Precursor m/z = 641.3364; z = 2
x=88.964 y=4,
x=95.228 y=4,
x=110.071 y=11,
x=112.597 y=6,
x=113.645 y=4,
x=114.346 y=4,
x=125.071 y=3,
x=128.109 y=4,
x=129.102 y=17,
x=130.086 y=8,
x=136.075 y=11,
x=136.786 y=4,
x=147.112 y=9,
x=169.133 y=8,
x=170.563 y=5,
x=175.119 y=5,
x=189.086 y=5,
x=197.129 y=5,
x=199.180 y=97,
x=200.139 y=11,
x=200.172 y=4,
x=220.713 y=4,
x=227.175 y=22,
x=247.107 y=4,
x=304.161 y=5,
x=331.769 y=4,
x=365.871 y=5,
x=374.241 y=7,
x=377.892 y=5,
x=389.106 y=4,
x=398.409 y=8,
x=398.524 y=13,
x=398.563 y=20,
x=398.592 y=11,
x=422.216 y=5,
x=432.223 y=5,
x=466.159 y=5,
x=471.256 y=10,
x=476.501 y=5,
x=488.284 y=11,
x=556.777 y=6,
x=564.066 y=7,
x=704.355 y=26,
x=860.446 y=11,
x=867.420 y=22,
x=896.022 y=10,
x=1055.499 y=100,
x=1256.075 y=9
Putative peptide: IISTYSENNIK
Assignment confidence: near certain, 99%
Molecular formula: C56H92N14O20; Calculated mass: 1280.6612 Da; Error: -2.3 ppm; Explained intensity: 60%; Bonds covered: 6 of 10; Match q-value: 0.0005; Residues the ladder does not order: S3-T4, S6-E7, N9-I10
Peak identities:
129.102  y1-H2O+
130.086  y1-NH3+
136.075  immonium Y
147.112  y1+
189.086  ST internal
199.180  a2+
227.175  b2+
374.241  y3+
471.256  y4-NH3+
488.284  y4+
704.355  y6+
867.420  y7+
1055.499  y9+

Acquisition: The sample derives from Schistosoma mansoni. Reanalysis of shotgun proteomics data from dissected esophageal fragments of adult Schistosoma mansoni worms, aimed at characterising esophageal gland proteins (such as MEG proteins) as potential vaccine antigens. The original design compared esophageal fragments with the posterior male body as a reference proteome. Sample details: material: esophageal fragment of adult worm; time: adult, 45 days after mouse infection. For digestion, trypsin was used. Instrument = Q Exactive HF.